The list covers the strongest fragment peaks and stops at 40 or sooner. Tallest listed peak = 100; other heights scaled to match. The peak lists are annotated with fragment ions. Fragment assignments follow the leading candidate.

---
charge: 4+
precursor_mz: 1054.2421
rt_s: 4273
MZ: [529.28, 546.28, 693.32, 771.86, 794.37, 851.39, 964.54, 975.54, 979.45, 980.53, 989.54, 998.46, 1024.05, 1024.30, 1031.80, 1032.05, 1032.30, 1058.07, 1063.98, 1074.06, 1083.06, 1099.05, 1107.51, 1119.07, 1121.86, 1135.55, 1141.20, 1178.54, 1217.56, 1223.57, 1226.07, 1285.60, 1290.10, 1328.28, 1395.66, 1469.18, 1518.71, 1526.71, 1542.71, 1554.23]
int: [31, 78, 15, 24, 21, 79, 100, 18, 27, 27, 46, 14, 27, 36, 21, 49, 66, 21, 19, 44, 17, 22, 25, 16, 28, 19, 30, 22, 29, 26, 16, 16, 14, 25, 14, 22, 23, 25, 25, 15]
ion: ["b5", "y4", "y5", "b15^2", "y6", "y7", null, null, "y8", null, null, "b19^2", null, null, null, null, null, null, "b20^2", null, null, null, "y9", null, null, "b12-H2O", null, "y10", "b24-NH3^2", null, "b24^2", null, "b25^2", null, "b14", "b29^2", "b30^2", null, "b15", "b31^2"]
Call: DRVSAPPGSSAQQNM[+15.9949]PPQMMGGPIQASAEVAQQGTM[+15.9949]WQGR
Confidence: 0.65
Other candidates: DRVSAPPGSSAQQNMPPQM[+15.9949]MGGPIQASAEVAQQGTM[+15.9949]WQGR - 0.20
Too few site-determining ions to place the modification firmly.

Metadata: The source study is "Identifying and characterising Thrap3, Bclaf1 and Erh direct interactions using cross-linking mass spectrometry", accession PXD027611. Derived from Mus musculus. Nuclear extract anti-ARID1A IP on Protein G Dynabeads, on-bead DSSO cross-linking, Tris quench, LysC/trypsin digestion, high-pH reversed-phase fractionation (8 fractions), nanoLC C18 Orbitrap Lumos, CID-MS2/MS3 targeted on DSSO mass difference. Recorded for this sample: strain: mouse embryonic stem cells; material: nuclear extract; treatment: DSSO cross-linking; extract: anti-ARID1A immunoprecipitation, high-pH reversed-phase fractionated. Peptides were produced with trypsin as the protease. Note that the data were acquired on Orbitrap Fusion Lumos with CID fragmentation.